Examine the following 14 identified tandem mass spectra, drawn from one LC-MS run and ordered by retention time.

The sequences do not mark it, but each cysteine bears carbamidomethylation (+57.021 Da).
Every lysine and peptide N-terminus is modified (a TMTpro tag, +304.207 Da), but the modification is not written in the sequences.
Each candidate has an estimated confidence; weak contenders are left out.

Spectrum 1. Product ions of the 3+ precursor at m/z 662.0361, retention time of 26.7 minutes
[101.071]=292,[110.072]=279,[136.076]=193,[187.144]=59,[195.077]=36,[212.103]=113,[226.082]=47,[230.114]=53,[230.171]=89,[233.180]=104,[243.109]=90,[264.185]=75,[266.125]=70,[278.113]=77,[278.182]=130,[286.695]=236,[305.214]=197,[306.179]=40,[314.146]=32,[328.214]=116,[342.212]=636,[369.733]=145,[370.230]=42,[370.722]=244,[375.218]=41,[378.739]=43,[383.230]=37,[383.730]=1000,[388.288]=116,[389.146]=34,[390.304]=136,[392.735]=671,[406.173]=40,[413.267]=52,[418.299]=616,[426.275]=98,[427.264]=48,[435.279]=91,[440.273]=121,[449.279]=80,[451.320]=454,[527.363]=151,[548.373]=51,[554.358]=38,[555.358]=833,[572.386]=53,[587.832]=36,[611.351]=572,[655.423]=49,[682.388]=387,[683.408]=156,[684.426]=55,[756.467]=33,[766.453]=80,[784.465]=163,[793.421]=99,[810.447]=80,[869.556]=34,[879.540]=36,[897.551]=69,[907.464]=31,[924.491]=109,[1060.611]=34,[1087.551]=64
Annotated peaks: 383.730: b4-H2O++; 555.358: b2; 392.735: b4++; 342.212: b3++; 418.299: b1; 611.351: y2; 451.320: y1; 682.388: y3; 101.071: immonium Q; 110.072: immonium H; 305.214: tag ion; 136.076: immonium Y; 784.465: b4; 527.363: a2; 390.304: a1; 278.182: b2++; 440.273: b5-H2O++; 212.103: internal-QT-H2O; 924.491: y5; 793.421: y4-NH3; 243.109: internal-NQ; 449.279: b5++; 810.447: y4; 766.453: b4-H2O; 278.113: internal-YN; 266.125: internal-HQ; 897.551: b5; 1087.551: y6; 230.114: internal-QT; 655.423: a3; 406.173: internal-YNQ; 306.179: y2++; 587.832: b7++; 879.540: b5-H2O; 869.556: a5; 1060.611: b6; 756.467: a4; 314.146: internal-NQA; 907.464: y5-NH3
Interpretation: LHQTIYNQACK
Confidence: 99%
Mass error: +0.4 ppm | Explained intensity: 80% | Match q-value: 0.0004 | Neutral mass: 1983.086 Da

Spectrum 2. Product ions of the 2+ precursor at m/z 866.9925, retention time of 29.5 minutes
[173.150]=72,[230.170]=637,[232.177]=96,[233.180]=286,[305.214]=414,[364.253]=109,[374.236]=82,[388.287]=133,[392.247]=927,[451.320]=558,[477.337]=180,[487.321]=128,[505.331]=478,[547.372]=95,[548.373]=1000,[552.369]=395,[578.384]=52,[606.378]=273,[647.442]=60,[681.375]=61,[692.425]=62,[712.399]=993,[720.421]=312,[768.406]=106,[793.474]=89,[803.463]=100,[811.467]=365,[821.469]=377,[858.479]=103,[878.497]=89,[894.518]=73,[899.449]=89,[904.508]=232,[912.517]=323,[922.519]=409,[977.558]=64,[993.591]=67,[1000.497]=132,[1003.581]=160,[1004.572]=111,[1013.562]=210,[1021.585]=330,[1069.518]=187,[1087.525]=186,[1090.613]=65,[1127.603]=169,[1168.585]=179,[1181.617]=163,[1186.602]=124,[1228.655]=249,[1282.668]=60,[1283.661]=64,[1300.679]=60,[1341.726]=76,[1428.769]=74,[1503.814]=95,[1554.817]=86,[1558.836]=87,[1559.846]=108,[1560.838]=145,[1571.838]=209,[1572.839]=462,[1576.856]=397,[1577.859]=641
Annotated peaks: 712.399: y3; 392.247: b1; 451.320: y1; 505.331: b2; 305.214: tag ion; 922.519: b6; 552.369: y2; 821.469: b5; 811.467: y4; 1021.585: b7; 912.517: y5; 720.421: b4; 606.378: b3; 1228.655: y8; 904.508: b6-H2O; 1013.562: y6; 477.337: a2; 1127.603: y7; 1181.617: b8; 1003.581: b7-H2O; 487.321: b2-H2O; 364.253: a1; 858.479: prec-NH3++; 803.463: b5-H2O; 793.474: a5; 1341.726: y9; 894.518: a6; 993.591: a7; 1283.661: b9 iso1; 692.425: a4; 1282.668: b9; 578.384: a3
Interpretation: SITNTTVCTK
Confidence: 99%
Mass error: +1.1 ppm | Explained intensity: 58% | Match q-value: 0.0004 | Neutral mass: 1731.970 Da

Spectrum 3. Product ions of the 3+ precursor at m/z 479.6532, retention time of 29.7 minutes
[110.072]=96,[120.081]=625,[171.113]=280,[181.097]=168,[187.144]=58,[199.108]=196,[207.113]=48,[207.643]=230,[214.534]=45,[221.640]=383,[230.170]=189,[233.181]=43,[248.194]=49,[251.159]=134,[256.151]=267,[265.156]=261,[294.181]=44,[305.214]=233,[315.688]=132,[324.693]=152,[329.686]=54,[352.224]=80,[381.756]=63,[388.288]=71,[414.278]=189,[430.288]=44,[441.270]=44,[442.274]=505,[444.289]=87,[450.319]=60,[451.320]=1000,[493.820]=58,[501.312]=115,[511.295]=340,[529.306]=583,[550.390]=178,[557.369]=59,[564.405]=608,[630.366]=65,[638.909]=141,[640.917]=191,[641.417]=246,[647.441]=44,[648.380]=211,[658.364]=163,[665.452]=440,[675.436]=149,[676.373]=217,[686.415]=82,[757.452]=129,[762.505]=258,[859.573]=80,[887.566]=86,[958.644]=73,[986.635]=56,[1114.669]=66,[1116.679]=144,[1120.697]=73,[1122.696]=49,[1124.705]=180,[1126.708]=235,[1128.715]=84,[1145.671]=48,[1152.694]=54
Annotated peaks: 451.320: y1; 305.214: tag ion; 550.390: y2; 757.452: b4-NH3; 444.289: b5++; 887.566: b5; 686.415: b3-NH3; 352.224: b3++; 859.573: a5; 958.644: a6; 557.369: b2-NH3; 493.820: b6++; 986.635: b6
Interpretation: RIEAIVK
Confidence: 85%
Mass error: +0.4 ppm | Explained intensity: 19% | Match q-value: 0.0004 | Neutral mass: 1435.938 Da

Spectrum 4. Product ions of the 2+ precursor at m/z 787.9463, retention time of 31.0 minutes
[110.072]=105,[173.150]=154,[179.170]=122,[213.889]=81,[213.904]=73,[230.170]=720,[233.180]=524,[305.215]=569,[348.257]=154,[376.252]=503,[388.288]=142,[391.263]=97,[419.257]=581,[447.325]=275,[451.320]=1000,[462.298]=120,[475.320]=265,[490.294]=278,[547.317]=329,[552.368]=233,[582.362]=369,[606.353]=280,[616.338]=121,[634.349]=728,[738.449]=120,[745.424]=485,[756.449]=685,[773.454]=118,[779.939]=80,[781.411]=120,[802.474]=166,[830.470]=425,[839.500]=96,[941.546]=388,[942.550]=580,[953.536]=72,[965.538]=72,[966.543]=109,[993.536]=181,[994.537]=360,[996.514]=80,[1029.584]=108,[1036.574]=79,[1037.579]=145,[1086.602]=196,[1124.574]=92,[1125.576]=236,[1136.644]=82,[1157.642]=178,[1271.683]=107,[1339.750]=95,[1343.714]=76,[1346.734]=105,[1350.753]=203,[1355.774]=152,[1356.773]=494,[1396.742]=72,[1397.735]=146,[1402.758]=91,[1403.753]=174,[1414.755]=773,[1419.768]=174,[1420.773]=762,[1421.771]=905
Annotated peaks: 451.320: y1; 634.349: b4; 419.257: b1; 305.215: tag ion; 745.424: y3; 830.470: b6; 941.546: y5; 582.362: y2; 547.317: b3; 606.353: a4; 490.294: b2; 993.536: b7; 802.474: a6; 616.338: b4-H2O; 462.298: a2; 391.263: a1; 1124.574: b8; 965.538: a7
Interpretation: NAGSPVYMK
Confidence: 99%
Mass error: -0.2 ppm | Explained intensity: 36% | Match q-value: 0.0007 | Neutral mass: 1573.878 Da

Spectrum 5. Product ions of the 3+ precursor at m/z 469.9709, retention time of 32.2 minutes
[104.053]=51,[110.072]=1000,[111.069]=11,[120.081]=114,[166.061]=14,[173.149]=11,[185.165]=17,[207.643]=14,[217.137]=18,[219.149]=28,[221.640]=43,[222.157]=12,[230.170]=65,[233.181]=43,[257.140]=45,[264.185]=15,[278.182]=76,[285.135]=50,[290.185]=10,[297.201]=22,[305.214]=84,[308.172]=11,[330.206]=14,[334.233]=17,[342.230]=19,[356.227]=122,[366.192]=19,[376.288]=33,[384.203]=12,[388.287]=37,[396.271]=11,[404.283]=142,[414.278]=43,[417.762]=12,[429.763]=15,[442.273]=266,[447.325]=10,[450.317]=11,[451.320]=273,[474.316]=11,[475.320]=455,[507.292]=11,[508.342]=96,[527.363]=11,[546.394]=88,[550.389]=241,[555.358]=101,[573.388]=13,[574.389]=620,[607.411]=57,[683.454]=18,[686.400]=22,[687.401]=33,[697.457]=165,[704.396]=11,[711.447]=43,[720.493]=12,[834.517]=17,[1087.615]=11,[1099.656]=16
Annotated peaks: 110.072: immonium H; 574.389: b3; 475.320: b2; 451.320: y1; 550.389: y2; 697.457: y3; 404.283: b1; 356.227: b4++; 120.081: immonium F; 546.394: a3; 305.214: tag ion; 285.135: internal-HF; 257.140: internal-HF-CO; 711.447: b4; 376.288: a1; 683.454: a4; 834.517: y4; 429.763: b5++; 417.762: y4++; 384.203: internal-VHF; 308.172: internal-AVH; 447.325: a2
Interpretation: VAVHFVK
Confidence: 99%
Mass error: +1.0 ppm | Explained intensity: 73% | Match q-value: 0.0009 | Neutral mass: 1406.891 Da

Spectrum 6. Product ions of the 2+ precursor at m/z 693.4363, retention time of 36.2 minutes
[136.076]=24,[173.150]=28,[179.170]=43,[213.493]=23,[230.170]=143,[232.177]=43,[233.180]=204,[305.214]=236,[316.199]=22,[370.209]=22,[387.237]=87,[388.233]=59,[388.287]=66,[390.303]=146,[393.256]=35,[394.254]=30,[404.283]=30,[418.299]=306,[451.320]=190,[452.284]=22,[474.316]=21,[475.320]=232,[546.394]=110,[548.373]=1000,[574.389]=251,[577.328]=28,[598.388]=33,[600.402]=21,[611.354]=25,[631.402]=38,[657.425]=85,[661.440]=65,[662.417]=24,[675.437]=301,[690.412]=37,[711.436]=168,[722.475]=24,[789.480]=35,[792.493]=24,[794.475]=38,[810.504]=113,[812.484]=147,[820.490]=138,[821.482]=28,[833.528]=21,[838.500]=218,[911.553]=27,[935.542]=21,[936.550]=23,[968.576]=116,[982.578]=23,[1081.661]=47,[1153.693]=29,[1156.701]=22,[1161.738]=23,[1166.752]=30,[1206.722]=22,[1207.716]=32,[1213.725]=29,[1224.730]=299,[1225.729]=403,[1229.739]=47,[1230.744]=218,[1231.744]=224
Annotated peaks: 548.373: y2; 418.299: b1; 675.437: b4; 574.389: b3; 305.214: tag ion; 475.320: b2; 838.500: b5; 451.320: y1; 711.436: y3; 812.484: y4; 390.303: a1; 820.490: b5-H2O; 968.576: y6; 810.504: a5; 546.394: a3; 657.425: b4-H2O; 794.475: y4-H2O; 911.553: y5; 136.076: immonium Y
Interpretation: LGVTYPK
Confidence: 99%
Mass error: +0.4 ppm | Explained intensity: 58% | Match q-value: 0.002 | Neutral mass: 1384.858 Da

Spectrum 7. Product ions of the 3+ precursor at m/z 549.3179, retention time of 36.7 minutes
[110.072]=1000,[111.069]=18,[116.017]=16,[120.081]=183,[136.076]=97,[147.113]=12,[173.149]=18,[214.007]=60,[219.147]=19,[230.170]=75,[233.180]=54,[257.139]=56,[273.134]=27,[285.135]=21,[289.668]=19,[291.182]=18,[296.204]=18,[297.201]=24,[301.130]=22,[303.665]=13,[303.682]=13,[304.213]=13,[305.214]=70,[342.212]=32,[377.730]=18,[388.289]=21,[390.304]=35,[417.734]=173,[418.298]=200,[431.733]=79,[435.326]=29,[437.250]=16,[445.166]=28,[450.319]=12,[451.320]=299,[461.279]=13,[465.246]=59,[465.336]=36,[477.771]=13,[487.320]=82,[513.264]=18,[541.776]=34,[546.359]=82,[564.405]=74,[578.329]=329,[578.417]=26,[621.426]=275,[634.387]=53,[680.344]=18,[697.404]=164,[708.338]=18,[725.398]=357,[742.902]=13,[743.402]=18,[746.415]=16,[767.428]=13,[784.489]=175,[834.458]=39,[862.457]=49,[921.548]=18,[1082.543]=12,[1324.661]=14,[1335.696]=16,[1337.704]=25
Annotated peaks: 110.072: immonium H; 725.398: b3; 578.329: b2; 451.320: y1; 621.426: y3; 418.298: b1; 120.081: immonium F; 784.489: y4; 697.404: a3; 136.076: immonium Y; 431.733: b4++; 564.405: y2; 305.214: tag ion; 257.139: internal-FH-CO; 862.457: b4; 834.458: a4; 390.304: a1; 541.776: b6++; 445.166: internal-CFH; 273.134: internal-HY-CO; 301.130: internal-HY; 285.135: internal-FH; 921.548: y5; 513.264: b5++; 461.279: y5++; 1082.543: b6
Interpretation: LCFHYGIK
Confidence: 99%
Mass error: +0.7 ppm | Explained intensity: 76% | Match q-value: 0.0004 | Neutral mass: 1644.932 Da

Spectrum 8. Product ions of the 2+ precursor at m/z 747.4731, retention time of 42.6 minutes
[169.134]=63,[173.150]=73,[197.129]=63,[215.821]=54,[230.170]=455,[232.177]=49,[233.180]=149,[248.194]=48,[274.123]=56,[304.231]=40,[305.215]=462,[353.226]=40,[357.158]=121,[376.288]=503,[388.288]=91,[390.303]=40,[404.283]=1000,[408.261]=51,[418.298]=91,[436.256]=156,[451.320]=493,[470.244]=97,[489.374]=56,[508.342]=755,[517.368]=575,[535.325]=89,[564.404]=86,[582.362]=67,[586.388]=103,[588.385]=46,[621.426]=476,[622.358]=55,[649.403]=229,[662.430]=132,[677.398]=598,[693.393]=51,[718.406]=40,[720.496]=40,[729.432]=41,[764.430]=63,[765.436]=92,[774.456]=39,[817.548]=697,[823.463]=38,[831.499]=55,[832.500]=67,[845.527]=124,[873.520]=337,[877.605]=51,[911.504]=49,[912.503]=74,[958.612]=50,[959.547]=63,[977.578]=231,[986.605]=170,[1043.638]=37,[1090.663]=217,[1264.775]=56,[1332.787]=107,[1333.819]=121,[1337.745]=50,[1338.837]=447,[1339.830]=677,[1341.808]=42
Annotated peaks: 404.283: b1; 508.342: y2; 817.548: y5; 677.398: b3; 517.368: b2; 376.288: a1; 451.320: y1; 621.426: y3; 305.215: tag ion; 873.520: b5; 977.578: y6; 649.403: a3; 1090.663: y7; 986.605: b6; 845.527: a5; 357.158: internal-CPV; 470.244: internal-LCPV; 197.129: internal-PV; 169.134: internal-PV-CO; 274.123: internal-LC; 489.374: a2; 958.612: a6; 720.496: y4; 774.456: b4
Interpretation: VLCPVIGK
Confidence: 99%
Mass error: +1.3 ppm | Explained intensity: 64% | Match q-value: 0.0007 | Neutral mass: 1492.932 Da
Probable co-eluting peptide: MVSAAFMK [z=2] - 535.325: b2; 582.362: y2; 622.358: b3; 693.393: b4; 729.432: y3; 764.430: b5; 911.504: b6

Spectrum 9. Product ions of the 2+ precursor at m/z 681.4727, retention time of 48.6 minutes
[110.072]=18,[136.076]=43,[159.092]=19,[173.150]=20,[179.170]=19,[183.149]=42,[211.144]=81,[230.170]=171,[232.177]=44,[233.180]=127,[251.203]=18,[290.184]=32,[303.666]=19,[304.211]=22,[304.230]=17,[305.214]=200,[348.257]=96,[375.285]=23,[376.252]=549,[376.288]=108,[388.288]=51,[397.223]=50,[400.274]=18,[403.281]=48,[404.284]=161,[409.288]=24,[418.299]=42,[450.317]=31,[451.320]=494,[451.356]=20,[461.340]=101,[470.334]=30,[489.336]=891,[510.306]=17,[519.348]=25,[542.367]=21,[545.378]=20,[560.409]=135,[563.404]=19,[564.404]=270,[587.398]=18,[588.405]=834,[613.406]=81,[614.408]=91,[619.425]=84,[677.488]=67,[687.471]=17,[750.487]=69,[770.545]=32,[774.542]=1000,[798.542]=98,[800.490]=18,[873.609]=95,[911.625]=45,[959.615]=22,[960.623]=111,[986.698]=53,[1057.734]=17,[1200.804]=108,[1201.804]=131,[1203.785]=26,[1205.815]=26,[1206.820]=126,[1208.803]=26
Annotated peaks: 774.542: y4; 489.336: b2; 588.405: b3; 376.252: b1; 451.320: y1; 564.404: y2; 305.214: tag ion; 560.409: a3; 461.340: a2; 798.542: b5; 348.257: a1; 873.609: y5; 211.144: internal-PL; 677.488: y3; 986.698: y6; 911.625: b6; 183.149: internal-PL-CO; 770.545: a5
Interpretation: ALVPLLK
Confidence: 99%
Mass error: +0.4 ppm | Explained intensity: 69% | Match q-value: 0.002 | Neutral mass: 1360.931 Da

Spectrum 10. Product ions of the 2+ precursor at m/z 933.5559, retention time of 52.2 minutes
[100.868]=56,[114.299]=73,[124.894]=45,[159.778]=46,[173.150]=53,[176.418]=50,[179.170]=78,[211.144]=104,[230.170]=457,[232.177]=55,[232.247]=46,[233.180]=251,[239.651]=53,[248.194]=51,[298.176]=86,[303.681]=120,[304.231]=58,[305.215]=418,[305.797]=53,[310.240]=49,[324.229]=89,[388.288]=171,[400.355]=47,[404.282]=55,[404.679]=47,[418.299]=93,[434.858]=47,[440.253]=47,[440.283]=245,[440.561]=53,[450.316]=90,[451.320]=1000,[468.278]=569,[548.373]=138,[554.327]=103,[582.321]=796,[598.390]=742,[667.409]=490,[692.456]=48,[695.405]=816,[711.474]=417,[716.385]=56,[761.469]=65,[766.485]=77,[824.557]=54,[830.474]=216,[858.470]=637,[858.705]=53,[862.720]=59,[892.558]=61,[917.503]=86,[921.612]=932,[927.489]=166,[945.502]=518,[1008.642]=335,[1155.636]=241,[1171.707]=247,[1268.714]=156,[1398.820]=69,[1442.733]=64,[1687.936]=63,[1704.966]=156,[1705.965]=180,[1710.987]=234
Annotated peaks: 451.320: y1; 921.612: y5; 695.405: b3; 582.321: b2; 598.390: y2; 858.470: b4; 468.278: b1; 945.502: b5; 667.409: a3; 305.215: tag ion; 711.474: y3; 1008.642: y6; 1171.707: y7; 440.283: a1; 1155.636: b7; 830.474: a4; 927.489: b5-H2O; 1268.714: b8; 211.144: internal-PL; 554.327: a2; 324.229: internal-PLL; 298.176: internal-SPL; 917.503: a5; 824.557: y4
Interpretation: YNIYSPLLFK
Confidence: 99%
Mass error: +1.3 ppm | Explained intensity: 73% | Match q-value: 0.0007 | Neutral mass: 1865.097 Da

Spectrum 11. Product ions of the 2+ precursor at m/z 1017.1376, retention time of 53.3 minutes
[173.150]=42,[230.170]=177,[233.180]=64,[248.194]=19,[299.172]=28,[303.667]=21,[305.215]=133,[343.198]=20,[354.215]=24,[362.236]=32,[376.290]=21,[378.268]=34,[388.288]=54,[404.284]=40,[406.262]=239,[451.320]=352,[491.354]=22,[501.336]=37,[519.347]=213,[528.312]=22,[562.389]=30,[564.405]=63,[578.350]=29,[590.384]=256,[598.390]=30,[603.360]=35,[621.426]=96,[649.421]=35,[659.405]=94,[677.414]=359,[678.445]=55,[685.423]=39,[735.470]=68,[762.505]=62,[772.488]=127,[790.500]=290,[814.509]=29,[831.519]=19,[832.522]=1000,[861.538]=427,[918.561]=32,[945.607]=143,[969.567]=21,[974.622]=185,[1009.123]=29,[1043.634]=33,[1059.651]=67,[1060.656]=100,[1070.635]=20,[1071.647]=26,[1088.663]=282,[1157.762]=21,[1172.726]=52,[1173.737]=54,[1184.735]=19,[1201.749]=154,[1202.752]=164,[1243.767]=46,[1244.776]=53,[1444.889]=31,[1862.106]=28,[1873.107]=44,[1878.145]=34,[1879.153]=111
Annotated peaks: 832.522: y6; 861.538: b6; 677.414: b4; 451.320: y1; 790.500: b5; 1088.663: b8; 590.384: b3; 406.262: b1; 519.347: b2; 974.622: b7; 1202.752: b9 iso1; 1201.749: b9; 945.607: y7; 305.215: tag ion; 772.488: b5-H2O; 621.426: y3; 659.405: b4-H2O; 735.470: y5; 1059.651: y8; 564.405: y2; 762.505: a5; 678.445: y4; 1173.737: y9 iso1; 1244.776: y10 iso1; 1172.726: y9; 1243.767: y10; 501.336: b2-H2O; 649.421: a4; 378.268: a1; 562.389: a3; 814.509: y14++; 299.172: internal-ALN; 1071.647: b8-NH3; 491.354: a2; 343.198: internal-ASLA
Interpretation: TLASLALNLPGGGLK
Confidence: 99%
Mass error: +3.2 ppm | Explained intensity: 82% | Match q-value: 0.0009 | Neutral mass: 2032.261 Da

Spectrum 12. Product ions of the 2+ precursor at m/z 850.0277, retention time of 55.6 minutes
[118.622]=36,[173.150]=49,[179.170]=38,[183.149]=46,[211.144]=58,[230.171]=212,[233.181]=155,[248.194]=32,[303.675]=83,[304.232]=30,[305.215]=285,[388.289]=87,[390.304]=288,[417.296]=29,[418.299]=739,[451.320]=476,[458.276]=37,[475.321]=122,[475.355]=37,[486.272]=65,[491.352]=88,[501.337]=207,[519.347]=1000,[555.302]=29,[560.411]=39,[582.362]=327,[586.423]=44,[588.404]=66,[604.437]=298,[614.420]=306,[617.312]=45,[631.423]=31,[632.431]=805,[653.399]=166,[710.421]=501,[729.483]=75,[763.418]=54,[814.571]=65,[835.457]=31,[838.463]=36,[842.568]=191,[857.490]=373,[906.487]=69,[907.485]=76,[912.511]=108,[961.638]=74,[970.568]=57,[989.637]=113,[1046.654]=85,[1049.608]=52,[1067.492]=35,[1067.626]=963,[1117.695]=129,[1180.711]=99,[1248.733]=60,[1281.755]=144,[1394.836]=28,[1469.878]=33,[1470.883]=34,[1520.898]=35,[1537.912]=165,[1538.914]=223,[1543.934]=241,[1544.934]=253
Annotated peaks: 519.347: b2; 1067.626: y7; 632.431: b3; 418.299: b1; 710.421: y4; 451.320: y1; 857.490: y5; 582.362: y2; 614.420: b3-H2O; 604.437: a3; 390.304: a1; 305.215: tag ion; 501.337: b2-H2O; 842.568: b5; 653.399: y3; 1281.755: y9; 1117.695: b8; 989.637: b6; 1180.711: y8; 491.352: a2; 1046.654: b7; 729.483: b4; 961.638: a6; 814.571: a5; 486.272: internal-PLFGA; 1248.733: b9; 211.144: internal-LP; 970.568: y6; 183.149: internal-LP-CO; 617.312: internal-PLFGAM
Interpretation: LTLPLFGAMK
Confidence: 99%
Mass error: +0.5 ppm | Explained intensity: 76% | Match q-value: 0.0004 | Neutral mass: 1698.041 Da

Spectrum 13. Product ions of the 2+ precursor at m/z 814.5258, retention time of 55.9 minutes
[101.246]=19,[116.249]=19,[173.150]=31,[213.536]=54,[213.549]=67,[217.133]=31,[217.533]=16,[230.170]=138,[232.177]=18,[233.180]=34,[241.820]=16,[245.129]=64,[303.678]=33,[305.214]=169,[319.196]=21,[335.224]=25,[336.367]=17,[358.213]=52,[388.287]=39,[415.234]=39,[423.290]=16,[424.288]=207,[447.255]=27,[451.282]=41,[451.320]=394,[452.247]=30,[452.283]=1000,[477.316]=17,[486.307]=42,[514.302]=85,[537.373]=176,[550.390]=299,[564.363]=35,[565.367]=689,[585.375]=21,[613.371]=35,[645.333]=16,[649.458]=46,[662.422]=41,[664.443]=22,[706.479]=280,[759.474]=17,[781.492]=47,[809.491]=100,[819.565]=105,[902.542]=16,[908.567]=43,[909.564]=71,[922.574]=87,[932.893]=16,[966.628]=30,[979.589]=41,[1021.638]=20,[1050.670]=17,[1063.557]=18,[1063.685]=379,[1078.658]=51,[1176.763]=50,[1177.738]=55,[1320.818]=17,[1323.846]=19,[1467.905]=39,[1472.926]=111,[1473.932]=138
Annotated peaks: 452.283: b1; 565.367: b2; 451.320: y1; 1063.685: y7; 550.390: y2; 706.479: y4; 424.288: a1; 537.373: a2; 305.214: tag ion; 819.565: y5; 809.491: b4; 922.574: b5; 514.302: internal-PFIGV; 245.129: internal-PF; 1177.738: b8; 358.213: internal-IPF; 1078.658: b7; 1176.763: y8; 781.492: a4; 649.458: y3; 979.589: b6; 662.422: b3; 415.234: internal-PFIG; 613.371: internal-PFIGVV; 217.133: internal-PF-CO; 966.628: y6; 1050.670: a7
Interpretation: FIPFIGVVK
Confidence: 99%
Mass error: +0.7 ppm | Explained intensity: 77% | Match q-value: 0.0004 | Neutral mass: 1627.037 Da

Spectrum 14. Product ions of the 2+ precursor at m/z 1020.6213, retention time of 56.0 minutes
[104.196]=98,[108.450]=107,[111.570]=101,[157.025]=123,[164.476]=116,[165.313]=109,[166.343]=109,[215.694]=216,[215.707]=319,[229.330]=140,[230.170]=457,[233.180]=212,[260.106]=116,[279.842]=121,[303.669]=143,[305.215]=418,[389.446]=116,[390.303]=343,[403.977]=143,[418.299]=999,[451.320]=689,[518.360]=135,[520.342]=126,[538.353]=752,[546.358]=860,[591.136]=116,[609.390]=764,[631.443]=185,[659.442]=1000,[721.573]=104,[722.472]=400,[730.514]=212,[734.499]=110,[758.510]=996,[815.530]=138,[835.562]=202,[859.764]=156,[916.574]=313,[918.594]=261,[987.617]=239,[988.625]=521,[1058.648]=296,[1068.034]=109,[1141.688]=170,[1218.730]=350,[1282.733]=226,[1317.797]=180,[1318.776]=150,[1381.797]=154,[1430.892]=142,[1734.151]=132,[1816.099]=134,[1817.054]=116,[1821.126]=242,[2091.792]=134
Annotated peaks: 659.442: b3; 418.299: b1; 758.510: b4; 546.358: b2; 609.390: y3; 538.353: y2; 451.320: y1; 988.625: prec-CH4SO++; 305.215: tag ion; 722.472: y4; 390.303: a1; 916.574: b6; 1058.648: b8; 918.594: y6-CH4SO; 987.617: b7; 1282.733: y10; 730.514: a4; 835.562: y5; 631.443: a3; 1141.688: b9-CH4SO; 1381.797: y11; 1318.776: b10; 1430.892: y12-CH4SO; 815.530: b5; 518.360: a2; 520.342: y2-H2O
Interpretation: LQLVGTAAM[+15.9949]LLASK
Confidence: 99%
Mass error: -1.4 ppm | Explained intensity: 70% | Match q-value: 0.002 | Neutral mass: 2039.228 Da

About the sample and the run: Taxon: Homo sapiens. Thermal proteome profiling of 20 childhood B cell precursor acute lymphoblastic leukemia cell lines was used to detect functional proteoform groups from peptide melting curves and to link proteoform thermal stability to drug sensitivity. Each TMTpro 16-plex set combines eight heating temperatures (41–63 °C) of two cell lines and was deeply fractionated by HiRIEF before LC-MS/MS. Recorded for this sample: material: cells; health: childhood B cell precursor acute lymphoblastic leukemia; extract: soluble protein after heat treatment; fraction: 56. The digestion used trypsin. Precursors were fragmented using HCD; instrument: Q Exactive HF.